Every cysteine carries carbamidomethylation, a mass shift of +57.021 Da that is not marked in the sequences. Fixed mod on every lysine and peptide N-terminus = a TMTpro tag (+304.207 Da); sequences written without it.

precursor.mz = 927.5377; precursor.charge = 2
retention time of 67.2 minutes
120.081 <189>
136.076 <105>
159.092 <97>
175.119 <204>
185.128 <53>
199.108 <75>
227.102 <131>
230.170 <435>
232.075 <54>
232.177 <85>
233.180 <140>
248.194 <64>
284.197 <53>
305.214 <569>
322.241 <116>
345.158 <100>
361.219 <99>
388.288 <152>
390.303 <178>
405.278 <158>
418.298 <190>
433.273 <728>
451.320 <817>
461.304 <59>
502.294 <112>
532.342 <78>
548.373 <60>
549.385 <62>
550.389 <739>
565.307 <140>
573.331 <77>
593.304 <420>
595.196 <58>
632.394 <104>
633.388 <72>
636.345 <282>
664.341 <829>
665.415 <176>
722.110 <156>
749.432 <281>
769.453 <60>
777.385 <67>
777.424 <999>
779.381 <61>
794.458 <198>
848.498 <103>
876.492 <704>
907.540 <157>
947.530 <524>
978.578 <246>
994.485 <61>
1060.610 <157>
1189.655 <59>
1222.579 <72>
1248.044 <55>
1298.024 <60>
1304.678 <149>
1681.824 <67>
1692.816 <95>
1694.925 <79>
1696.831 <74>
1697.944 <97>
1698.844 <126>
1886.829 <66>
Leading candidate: QCALVALEDVK [near certain, 99%]
Monoisotopic mass: 1853.0578 Da | Error: +1.7 ppm | Bonds covered: 10 of 10 | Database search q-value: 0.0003 | From protein: 6-phosphofructo-2-kinase/fructose-2,6-bisphosphatase 2 (Pfkfb2, Q9JJH5) | Location: 107-117 | Organism: Rattus norvegicus
Peak assignments:
internal AL	185.128
internal CA	232.075
internal ALV	284.197
tag ion	305.214
internal CAL	345.158
a1	405.278
b1	433.273
y1	451.320
y2	550.389
a2	565.307
b2	593.304
a3	636.345
b3	664.341
y3	665.415
a4	749.432
b4	777.424
y4	794.458
a5	848.498
b5	876.492
y5	907.540
b6	947.530
y6	978.578
b7	1060.610
b8	1189.655
b9	1304.678

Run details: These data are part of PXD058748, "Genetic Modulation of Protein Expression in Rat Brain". Taxon: Rattus norvegicus. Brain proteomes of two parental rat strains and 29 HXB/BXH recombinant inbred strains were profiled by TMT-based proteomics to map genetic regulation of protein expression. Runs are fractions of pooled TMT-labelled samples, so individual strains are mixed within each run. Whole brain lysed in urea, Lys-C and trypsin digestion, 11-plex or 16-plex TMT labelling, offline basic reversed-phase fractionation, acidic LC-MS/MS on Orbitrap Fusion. Conditions of this sample: material: whole brain. Cleaved with trypsin. Instrument and fragmentation method: Orbitrap Fusion, HCD.